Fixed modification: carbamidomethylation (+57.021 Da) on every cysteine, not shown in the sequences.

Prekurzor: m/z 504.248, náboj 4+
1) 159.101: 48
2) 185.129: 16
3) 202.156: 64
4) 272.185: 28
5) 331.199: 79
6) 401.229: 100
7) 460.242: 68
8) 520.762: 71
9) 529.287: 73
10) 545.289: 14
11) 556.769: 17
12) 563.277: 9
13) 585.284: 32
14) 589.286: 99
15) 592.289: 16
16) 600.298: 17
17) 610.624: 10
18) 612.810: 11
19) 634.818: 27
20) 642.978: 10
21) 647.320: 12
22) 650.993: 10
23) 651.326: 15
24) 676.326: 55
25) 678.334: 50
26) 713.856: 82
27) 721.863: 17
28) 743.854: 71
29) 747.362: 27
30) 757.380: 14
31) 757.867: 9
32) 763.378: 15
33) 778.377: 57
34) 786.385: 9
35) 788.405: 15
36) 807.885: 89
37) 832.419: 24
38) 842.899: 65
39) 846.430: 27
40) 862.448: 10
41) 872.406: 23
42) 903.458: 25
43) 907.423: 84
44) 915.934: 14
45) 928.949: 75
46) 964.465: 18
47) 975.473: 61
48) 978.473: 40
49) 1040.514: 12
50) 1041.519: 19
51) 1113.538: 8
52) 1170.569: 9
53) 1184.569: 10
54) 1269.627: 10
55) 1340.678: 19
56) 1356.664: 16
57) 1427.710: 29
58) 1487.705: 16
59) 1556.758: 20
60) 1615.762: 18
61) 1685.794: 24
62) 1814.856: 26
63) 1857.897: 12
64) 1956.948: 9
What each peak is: z1 = 159.101, c2 = 202.156, z2 = 272.185, c3 = 331.199, z3 = 401.229, c4 = 460.242, c9^2+ = 520.762, z4 = 529.287, z9^2+ = 556.769, c10^2+ = 585.284, c5 = 589.286, z10^2+ = 592.289, c11^2+ = 634.818, z16^3+ = 642.978, c12^2+ = 678.334, z12^2+ = 713.856, c13^2+ = 743.854, z6 = 747.362, y6 = 763.378, z13^2+ = 778.377, c14^2+ = 807.885, c7 = 832.419, z14^2+ = 842.899, z7 = 846.430, y7 = 862.448, c15^2+ = 872.406, c8 = 903.458, z15^2+ = 907.423, c16^2+ = 928.949, z8 = 975.473, c9 = 1040.514, z9+H = 1113.538, z11+H = 1340.678, z12+H = 1427.710, z13+H = 1556.758, z14+H = 1685.794
Rank 1: ALEEESRAHEVSMQELR, probability 99%
Modified residues: none | Molecular formula: C82H136N26O31S | Monoisotopic mass: 2012.9586 Da | Intensity explained: 78% | Bond coverage: 15 of 16 | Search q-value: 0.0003

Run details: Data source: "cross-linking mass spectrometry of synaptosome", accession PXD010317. The sample analysed here came from Mus musculus. Recorded for this sample: run type: fraction series; strain: C57BL/6; material: cerebellum; extract: synaptosome fraction; treatment: DSSO cross-linking; fraction: SCX fraction 19. The protease here was trypsin. For these measurements the instrument was LTQ Orbitrap Elite and fragmentation was done by ETD.